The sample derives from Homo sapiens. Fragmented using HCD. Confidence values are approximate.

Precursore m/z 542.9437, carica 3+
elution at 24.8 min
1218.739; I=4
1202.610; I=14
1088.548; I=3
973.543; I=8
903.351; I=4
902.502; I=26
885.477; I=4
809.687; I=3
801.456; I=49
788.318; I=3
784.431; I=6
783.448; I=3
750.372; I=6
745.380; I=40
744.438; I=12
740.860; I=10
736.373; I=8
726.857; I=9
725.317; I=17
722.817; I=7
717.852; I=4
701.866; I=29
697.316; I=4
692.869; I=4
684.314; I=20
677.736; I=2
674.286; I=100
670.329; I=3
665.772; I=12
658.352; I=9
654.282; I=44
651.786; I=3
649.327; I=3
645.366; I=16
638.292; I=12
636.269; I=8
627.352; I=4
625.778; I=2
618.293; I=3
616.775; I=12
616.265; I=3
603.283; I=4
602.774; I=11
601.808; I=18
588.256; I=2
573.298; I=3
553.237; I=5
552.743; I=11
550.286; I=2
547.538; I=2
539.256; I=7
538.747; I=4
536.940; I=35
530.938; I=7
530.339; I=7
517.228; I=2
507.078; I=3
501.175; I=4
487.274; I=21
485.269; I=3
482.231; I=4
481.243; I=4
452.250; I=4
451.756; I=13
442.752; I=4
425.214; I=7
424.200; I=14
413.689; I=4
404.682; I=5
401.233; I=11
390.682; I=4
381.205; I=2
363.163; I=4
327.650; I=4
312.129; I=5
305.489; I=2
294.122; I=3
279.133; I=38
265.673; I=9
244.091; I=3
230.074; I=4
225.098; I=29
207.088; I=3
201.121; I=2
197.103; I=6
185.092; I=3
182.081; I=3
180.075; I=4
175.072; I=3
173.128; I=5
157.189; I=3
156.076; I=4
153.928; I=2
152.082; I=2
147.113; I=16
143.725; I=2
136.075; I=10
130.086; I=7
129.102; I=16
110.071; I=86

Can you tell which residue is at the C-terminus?
K, lysine.

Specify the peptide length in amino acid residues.
16 amino acid residues.

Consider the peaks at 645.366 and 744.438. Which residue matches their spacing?
The gap comes to 99.072. The residue that fits is valine (V), residue mass 99.068.

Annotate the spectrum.
m/z 147.113: y1
m/z 530.339: y4
m/z 265.673: y4^2+
m/z 645.366: y5
m/z 744.438: y6
m/z 801.456: y7
m/z 401.233: y7^2+
m/z 902.502: y8
m/z 451.756: y8^2+
m/z 973.543: y9
m/z 487.274: y9^2+
m/z 573.298: y11^2+
m/z 1202.610: y12
m/z 601.808: y12^2+
m/z 658.352: y13^2+
m/z 701.866: y14^2+
m/z 745.380: y15^2+
m/z 225.098: b2
m/z 312.129: b3
m/z 425.214: b4
m/z 482.231: b5
m/z 539.256: b6
m/z 654.282: b7
m/z 327.650: b7^2+
m/z 725.317: b8
m/z 363.163: b8^2+
m/z 413.689: b9^2+
m/z 684.314: b14^2+
m/z 740.860: b15^2+
m/z 129.102: y1-H2O
m/z 130.086: y1-NH3
m/z 627.352: y5-H2O
m/z 783.448: y7-H2O
m/z 784.431: y7-NH3
m/z 885.477: y8-NH3
m/z 442.752: y8-H2O^2+
m/z 692.869: y14-H2O^2+
m/z 736.373: y15-H2O^2+
m/z 207.088: b2-H2O
m/z 294.122: b3-H2O
m/z 636.269: b7-H2O
m/z 404.682: b9-H2O^2+
m/z 618.293: b13-H2O^2+
m/z 197.103: a2
m/z 536.940: prec-H2O^3+
m/z 173.128: SL-CO internal
m/z 175.072: SS internal
m/z 201.121: SL internal
m/z 244.091: GDA internal
m/z 110.071: immonium H

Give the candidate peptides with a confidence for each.
HSSLGGDATGVDRNIK
ID confidence: 0.99